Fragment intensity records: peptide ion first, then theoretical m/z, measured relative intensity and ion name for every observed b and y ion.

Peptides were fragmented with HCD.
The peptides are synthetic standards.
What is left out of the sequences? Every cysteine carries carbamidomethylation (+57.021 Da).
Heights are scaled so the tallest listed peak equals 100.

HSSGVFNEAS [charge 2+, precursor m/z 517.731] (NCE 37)
    106.0499(44) [y1]
    177.0870(22) [y2]
    225.0982(16) [b2]
    312.1302(7) [b3]
    365.1694(3) [b7^2]
    369.1517(11) [b4]
    429.6907(6) [b8^2]
    468.2201(100) [b5]
    615.2885(59) [b6]
    729.3315(60) [b7]
    858.3741(32) [b8]

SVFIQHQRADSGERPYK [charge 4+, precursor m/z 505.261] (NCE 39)
    147.1128(17) [y1]
    187.1077(27) [b2]
    310.1761(3) [y2]
    334.1761(5) [b3]
    407.2289(11) [y3]
    418.7167(7) [y7^2]
    436.2215(2) [y11^3]
    476.2302(11) [y8^2]
    481.9078(16) [y12^3]
    524.5939(3) [y13^3]
    562.2886(10) [y14^3]
    563.3300(5) [y4]
    570.2886(4) [b15^3]
    589.7993(16) [y10^2]
    611.3115(10) [y15^3]
    635.3204(3) [b11^2]
    653.8286(32) [y11^2]
    722.3580(100) [y12^2]
    749.3940(5) [y6]
    786.3873(79) [y13^2]
    836.4261(28) [y7]
    842.9293(13) [y14^2]
    951.4531(3) [y8]
    1022.4902(5) [y9]

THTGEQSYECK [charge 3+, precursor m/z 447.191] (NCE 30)
    147.1128(61) [y1]
    239.1139(93) [b2]
    300.1283(20) [y4^2]
    307.1435(100) [y2]
    340.1616(31) [b3]
    397.1830(29) [b4]
    436.1860(62) [y3]
    526.2256(64) [b5]
    599.2494(78) [y4]
    654.2842(19) [b6]
    686.2814(82) [y5]

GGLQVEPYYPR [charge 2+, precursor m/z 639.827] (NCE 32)
    115.0502(1) [b2]
    175.1190(3) [y1]
    228.1343(29) [b3]
    272.1717(21) [y2]
    348.1792(6) [y5^2]
    356.1928(15) [b4]
    435.2350(6) [y3]
    455.2613(8) [b5]
    526.2640(1) [y8^2]
    584.3038(3) [b6]
    598.2984(3) [y4]
    681.3566(1) [b7]
    695.3511(100) [y5]
    824.3937(54) [y6]
    844.4199(1) [b8]
    923.4622(49) [y7]
    1007.4833(1) [b9]
    1051.5208(11) [y8]
    1164.6047(1) [y9]

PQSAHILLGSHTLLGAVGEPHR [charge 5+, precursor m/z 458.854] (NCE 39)
    137.0817(4) [y3^3]
    175.1190(87) [y1]
    205.1190(19) [y3^2]
    226.1186(21) [b2]
    261.1270(19) [b5^2]
    312.1779(22) [y2]
    313.1506(9) [b3]
    317.6690(13) [b6^2]
    374.2110(12) [b7^2]
    381.2086(8) [b11^3]
    384.1878(5) [b4]
    409.2306(100) [y3]
    414.8912(15) [b12^3]
    521.2466(38) [b5]
    538.2732(6) [y4]
    571.3093(12) [b11^2]
    575.3224(9) [y11^2]
    595.2947(45) [y5]
    621.8331(21) [b12^2]
    634.3307(12) [b6]
    694.3631(9) [y6]
    763.4279(6) [b15^2]
    822.4217(10) [y8]
    1004.5524(5) [b10]

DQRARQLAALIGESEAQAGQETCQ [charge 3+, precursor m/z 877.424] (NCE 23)
    147.0764(28) [y1]
    244.0928(5) [b2]
    307.1071(37) [y2]
    408.1548(19) [y3]
    434.7410(8) [b7^2]
    470.2596(12) [b8^2]
    505.7781(19) [b9^2]
    537.1973(4) [y4]
    562.3202(41) [b10^2]
    618.8622(100) [b11^2]
    647.3729(12) [b12^2]
    711.8942(39) [b13^2]
    722.2774(11) [y6]
    755.3907(10) [b6]
    793.3145(14) [y7]
    819.9315(36) [b15^2]
    855.4501(33) [b16^2]
    919.4794(79) [b17^2]
    921.3730(4) [y8]
    954.9979(67) [b18^2]
    983.5087(20) [b19^2]
    1047.5380(49) [b20^2]
    1112.0592(58) [b21^2]
    1162.5831(48) [b22^2]
    1242.5984(22) [b23^2]
    1394.5488(4) [y13]

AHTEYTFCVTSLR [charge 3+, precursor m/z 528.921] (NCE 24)
    175.1190(2) [y1]
    209.1033(3) [b2]
    238.6450(4) [y4^2]
    288.1792(3) [y5^2]
    288.2030(2) [y2]
    352.1559(3) [b6^2]
    368.1945(16) [y6^2]
    375.2350(14) [y3]
    425.6901(6) [b7^2]
    439.1936(4) [b4]
    441.7287(5) [y7^2]
    476.2827(100) [y4]
    505.7055(8) [b8^2]
    575.3511(63) [y5]
    602.2569(8) [b5]
    605.7635(2) [b10^2]
    703.3046(35) [b6]
    735.3818(45) [y6]
    850.3730(22) [b7]
    882.4502(2) [y7]
    1010.4036(15) [b8]
    1109.4720(3) [b9]

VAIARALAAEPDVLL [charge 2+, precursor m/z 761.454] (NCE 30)
    132.1019(2) [y1]
    171.1128(5) [b2]
    245.1860(28) [y2]
    284.1969(2) [b3]
    344.2544(1) [y3]
    355.2340(1) [b4]
    383.7503(2) [b8^2]
    419.2689(4) [b9^2]
    483.7902(11) [b10^2]
    511.3351(3) [b5]
    532.3166(1) [b11^2]
    556.3341(20) [y5]
    582.3722(2) [b6]
    589.8300(8) [b12^2]
    639.3643(5) [b13^2]
    685.3767(1) [y6]
    695.4563(19) [b7]
    695.9062(1) [b14^2]
    756.4138(1) [y7]
    766.4934(19) [b8]
    837.5305(31) [b9]
    966.5731(100) [b10]
    1167.6732(1) [y11]
    1178.6528(51) [b12]
    1238.7103(1) [y12]
    1277.7212(29) [b13]
    1390.8053(1) [b14]

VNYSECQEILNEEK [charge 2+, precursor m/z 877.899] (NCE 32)
    147.1128(9) [y1]
    214.1186(100) [b2]
    276.1554(19) [y2]
    377.1819(17) [b3]
    405.1980(13) [y3]
    464.2140(3) [b4]
    519.2409(55) [y4]
    581.7740(3) [y9^2]
    593.2566(3) [b5]
    632.3250(68) [y5]
    745.4091(34) [y6]
    771.3430(2) [y12^2]
    874.4517(27) [y7]
    881.3458(2) [b7]
    1002.5102(19) [y8]
    1010.3884(4) [b8]
    1123.4724(2) [b9]
    1162.5409(43) [y9]
    1291.5835(28) [y10]
    1378.6155(52) [y11]
    1541.6788(19) [y12]
    1655.7218(2) [y13]

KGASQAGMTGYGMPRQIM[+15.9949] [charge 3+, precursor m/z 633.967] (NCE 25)
    166.0532(45) [y1]
    279.1373(4) [y2]
    330.6785(29) [y5^2]
    396.1988(5) [y6^2]
    416.7027(3) [b9^2]
    424.7095(5) [y7^2]
    445.2134(5) [b10^2]
    506.2411(3) [y8^2]
    526.7451(5) [b11^2]
    534.7519(6) [y9^2]
    555.2559(15) [b12^2]
    585.2758(3) [y10^2]
    600.3100(8) [b7]
    660.3497(100) [y5]
    731.3505(12) [b8]
    791.3903(11) [y6]
    811.3823(10) [b16^2]
    832.3982(12) [b9]
    848.4117(43) [y7]
    867.9244(41) [b17^2]
    889.4196(31) [b10]
    1011.4750(5) [y8]
    1052.4829(6) [b11]
    1068.4965(6) [y9]
    1109.5044(27) [b12]
    1240.5449(4) [b13]

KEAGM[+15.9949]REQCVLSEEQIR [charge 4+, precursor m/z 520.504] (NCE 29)
    175.1190(17) [y1]
    258.1448(2) [b2]
    288.2030(9) [y2]
    369.4954(11) [b9^3]
    381.1931(6) [y6^2]
    409.6949(2) [b7^2]
    416.2616(22) [y3]
    469.2236(6) [b12^3]
    473.7242(25) [b8^2]
    516.2596(14) [y12^3]
    545.3042(43) [y4]
    553.7395(91) [b9^2]
    555.2520(6) [b14^3]
    603.2737(100) [b10^2]
    659.8157(23) [b11^2]
    674.3468(30) [y5]
    703.3318(7) [b12^2]
    761.3788(100) [y6]
    767.8531(5) [b13^2]
    818.3825(3) [b7]
    874.4629(20) [y7]

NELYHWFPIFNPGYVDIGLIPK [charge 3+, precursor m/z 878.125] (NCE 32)
    147.1128(17) [y1]
    244.0928(15) [b2]
    244.1656(100) [y2]
    357.1768(16) [b3]
    357.2496(11) [y3]
    422.1928(1) [b6^2]
    495.7271(4) [b7^2]
    520.2402(5) [b4]
    527.3552(10) [y5]
    544.2534(9) [b8^2]
    586.3397(14) [y11^2]
    600.7955(1) [b9^2]
    640.4392(12) [y6]
    657.2991(29) [b5]
    674.3297(3) [b10^2]
    731.3511(2) [b11^2]
    755.4662(12) [y7]
    779.8775(1) [b12^2]
    808.3882(1) [b13^2]
    843.3784(34) [b6]
    854.5346(11) [y8]
    990.4468(53) [b7]
    1017.5979(6) [y9]
    1053.5096(1) [b17^2]
    1074.6194(9) [y10]
    1087.4996(6) [b8]
    1138.5624(1) [b19^2]
    1171.6721(15) [y11]
    1200.5836(14) [b9]
    1285.7151(2) [y12]
    1347.6521(4) [b10]
    1432.7834(1) [y13]
    1461.6949(5) [b11]
    1615.7692(1) [b13]

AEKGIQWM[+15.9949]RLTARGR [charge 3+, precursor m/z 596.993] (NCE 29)
    175.1190(22) [y1]
    201.0870(20) [b2]
    386.2034(8) [b4]
    415.2594(4) [y7^2]
    499.2875(6) [b5]
    581.8167(8) [y9^2]
    645.8460(30) [y10^2]
    701.3690(5) [b12^2]
    702.3881(14) [y11^2]
    730.8988(100) [y12^2]
    794.9463(39) [y13^2]